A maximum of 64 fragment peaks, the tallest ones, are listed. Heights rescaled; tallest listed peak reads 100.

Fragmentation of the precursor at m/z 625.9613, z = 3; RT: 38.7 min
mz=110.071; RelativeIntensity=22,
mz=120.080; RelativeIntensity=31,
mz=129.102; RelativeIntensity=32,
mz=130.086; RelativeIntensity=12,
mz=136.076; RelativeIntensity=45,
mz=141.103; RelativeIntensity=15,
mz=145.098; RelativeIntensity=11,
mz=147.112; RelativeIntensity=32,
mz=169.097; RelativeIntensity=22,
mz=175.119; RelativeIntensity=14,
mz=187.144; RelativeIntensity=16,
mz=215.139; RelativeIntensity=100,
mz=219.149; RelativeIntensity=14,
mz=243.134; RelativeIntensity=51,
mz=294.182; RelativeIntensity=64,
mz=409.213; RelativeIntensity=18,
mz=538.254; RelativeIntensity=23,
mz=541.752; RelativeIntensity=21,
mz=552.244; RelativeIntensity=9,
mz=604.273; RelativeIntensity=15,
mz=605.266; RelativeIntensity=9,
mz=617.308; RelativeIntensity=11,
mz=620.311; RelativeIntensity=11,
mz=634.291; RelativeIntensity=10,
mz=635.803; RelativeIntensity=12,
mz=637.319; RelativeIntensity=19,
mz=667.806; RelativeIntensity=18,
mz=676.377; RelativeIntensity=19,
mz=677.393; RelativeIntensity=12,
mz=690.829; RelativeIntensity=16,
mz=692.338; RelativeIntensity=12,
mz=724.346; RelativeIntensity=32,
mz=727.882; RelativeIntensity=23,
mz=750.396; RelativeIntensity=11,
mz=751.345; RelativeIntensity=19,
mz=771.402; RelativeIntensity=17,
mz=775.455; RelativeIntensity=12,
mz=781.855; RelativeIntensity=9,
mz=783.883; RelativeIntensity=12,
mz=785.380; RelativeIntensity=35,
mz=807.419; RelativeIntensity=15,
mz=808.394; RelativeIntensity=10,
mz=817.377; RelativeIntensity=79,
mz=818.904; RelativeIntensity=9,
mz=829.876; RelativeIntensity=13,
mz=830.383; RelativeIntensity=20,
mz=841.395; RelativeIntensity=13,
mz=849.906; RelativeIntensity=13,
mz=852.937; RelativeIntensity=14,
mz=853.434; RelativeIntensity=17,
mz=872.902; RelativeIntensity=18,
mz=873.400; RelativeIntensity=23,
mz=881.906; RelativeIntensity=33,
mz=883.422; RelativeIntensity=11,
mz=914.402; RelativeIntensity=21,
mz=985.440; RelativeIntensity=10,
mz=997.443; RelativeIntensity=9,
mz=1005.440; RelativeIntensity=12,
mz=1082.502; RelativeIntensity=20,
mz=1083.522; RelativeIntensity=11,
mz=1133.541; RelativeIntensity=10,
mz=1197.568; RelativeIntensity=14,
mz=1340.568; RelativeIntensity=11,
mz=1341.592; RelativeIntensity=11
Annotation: 147.112 [y1], 294.182 [y2], 409.213 [y3], 538.254 [y4], 637.319 [y5], 750.396 [y6], 807.419 [y7], 1082.502 [y9], 541.752 [y9²⁺], 1197.568 [y10], 667.806 [y11²⁺], 724.346 [y12²⁺], 781.855 [y13²⁺], 817.377 [y14²⁺], 881.906 [y15²⁺], 243.134 [b2], 129.102 [y1-H2O], 130.086 [y1-NH3], 1133.541 [y10-CH4SO], 635.803 [y11-CH4SO²⁺], 785.380 [y14-CH4SO²⁺], 849.906 [y15-CH4SO²⁺], 872.902 [y15-H2O²⁺], 873.400 [y15-NH3²⁺], 215.139 [a2], 110.071 [immonium H], 120.080 [immonium F]
Leading candidate: LEADLHN(+0.98)M(+15.99)QGLVEDFK
Confidence: strong
Lower-ranked matches: LEADLHNM(+15.99)Q(+0.98)GLVEDFK [very weak]
Mods: deamidation on N7 and oxidation on M8 | Formula: C81H126N20O29S | Calculated monoisotopic mass: 1874.8720 Da | Precursor mass error: -5.3 ppm | Matched intensity: 59%

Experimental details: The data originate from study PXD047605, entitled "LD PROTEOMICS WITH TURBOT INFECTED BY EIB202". Biological source: Scophthalmus maximus. Protease for the digest: trypsin. Instrument: Q Exactive HF, HCD.